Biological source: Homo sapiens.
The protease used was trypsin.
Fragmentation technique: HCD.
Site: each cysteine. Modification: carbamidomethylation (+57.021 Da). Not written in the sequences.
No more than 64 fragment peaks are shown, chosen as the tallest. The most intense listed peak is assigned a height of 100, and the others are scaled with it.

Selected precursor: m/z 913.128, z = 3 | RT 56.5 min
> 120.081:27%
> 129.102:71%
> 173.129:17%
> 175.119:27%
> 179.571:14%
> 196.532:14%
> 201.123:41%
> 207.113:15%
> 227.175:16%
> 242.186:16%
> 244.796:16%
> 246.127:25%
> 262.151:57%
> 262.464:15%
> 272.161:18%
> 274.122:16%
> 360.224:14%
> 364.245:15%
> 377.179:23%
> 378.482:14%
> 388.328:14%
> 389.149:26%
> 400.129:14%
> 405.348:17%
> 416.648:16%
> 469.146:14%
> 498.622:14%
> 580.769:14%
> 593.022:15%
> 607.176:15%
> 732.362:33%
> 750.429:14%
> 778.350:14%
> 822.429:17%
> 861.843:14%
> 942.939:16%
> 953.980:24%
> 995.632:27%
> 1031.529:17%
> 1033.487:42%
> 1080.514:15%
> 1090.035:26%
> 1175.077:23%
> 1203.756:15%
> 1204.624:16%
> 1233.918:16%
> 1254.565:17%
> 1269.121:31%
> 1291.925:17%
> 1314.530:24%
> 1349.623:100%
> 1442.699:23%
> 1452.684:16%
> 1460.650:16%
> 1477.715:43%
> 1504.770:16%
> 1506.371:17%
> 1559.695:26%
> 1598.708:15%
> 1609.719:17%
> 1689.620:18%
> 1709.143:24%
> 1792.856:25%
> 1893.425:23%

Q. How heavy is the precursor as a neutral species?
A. 2736.362 Da, from (m/z − 1.00728) × 3.

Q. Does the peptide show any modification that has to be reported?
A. The answer is no.

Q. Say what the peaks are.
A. a2 (173.129) | y1 (175.119) | b2 (201.123) | y2 (262.151) | internal-TGL (272.161) | y3 (377.179) | internal-CID (389.149) | y6 (732.362) | y8 (1031.529) | y17++ (1033.487) | y18++ (1090.035) | y20++ (1175.077) | y22++ (1269.121) | y11 (1349.623) | y12 (1477.715) | y15 (1792.856)

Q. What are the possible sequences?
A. LSSTGLICIDSLKGTCWLNIQDSR - 99%

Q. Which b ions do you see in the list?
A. b2.

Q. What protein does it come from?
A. Fibrillin-2 (FBN2, P35556), residues 883 to 906.

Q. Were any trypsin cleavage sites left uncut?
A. Number missed: 1, directly after K13.